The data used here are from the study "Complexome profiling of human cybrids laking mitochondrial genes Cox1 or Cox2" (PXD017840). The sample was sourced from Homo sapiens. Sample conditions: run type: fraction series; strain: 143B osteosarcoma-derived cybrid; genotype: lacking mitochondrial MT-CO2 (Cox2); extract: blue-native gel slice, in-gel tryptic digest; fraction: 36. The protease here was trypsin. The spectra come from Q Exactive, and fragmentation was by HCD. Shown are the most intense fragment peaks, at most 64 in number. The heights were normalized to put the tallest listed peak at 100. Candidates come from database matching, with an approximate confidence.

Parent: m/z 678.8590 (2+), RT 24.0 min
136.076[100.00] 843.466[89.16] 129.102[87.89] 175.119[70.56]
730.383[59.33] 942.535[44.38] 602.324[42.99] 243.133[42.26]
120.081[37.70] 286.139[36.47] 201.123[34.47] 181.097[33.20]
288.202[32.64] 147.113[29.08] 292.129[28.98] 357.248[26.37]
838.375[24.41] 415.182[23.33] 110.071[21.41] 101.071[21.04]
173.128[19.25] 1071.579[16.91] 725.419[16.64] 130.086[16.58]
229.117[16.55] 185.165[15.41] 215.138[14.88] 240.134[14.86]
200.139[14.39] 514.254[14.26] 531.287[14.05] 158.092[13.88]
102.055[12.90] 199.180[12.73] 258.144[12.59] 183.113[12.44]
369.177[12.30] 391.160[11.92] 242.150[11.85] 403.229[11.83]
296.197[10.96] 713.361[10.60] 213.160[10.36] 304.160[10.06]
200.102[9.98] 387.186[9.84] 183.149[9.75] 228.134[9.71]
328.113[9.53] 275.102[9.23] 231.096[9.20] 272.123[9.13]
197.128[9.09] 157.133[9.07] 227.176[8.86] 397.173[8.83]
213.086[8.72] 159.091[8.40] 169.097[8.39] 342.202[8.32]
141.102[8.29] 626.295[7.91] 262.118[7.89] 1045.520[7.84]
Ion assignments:
  175.119 y1
  304.160 y2
  403.229 y3
  531.287 y4
  602.324 y5
  730.383 y6
  843.466 y7
  942.535 y8
  1071.579 y9
  286.139 b3
  415.182 b4
  514.254 b5
  158.092 y1-NH3
  713.361 y6-NH3
  397.173 b4-H2O
  258.144 a3
  387.186 a4
  342.202 int LEV
  101.071 imm. Q
  102.055 imm. E
Candidate sequences:
1. GDLEVLQAQVER: 99%
Modifications: none
Molecular formula: C57H97N17O21
Calculated mass: 1355.7045 Da
Share of listed intensity explained: 38%
Bond coverage: 9 of 11
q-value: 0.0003
From protein: Transient receptor potential cation channel subfamily M member 4 (TRPM4, Q8TD43)
Residues the ladder does not order: G1-L3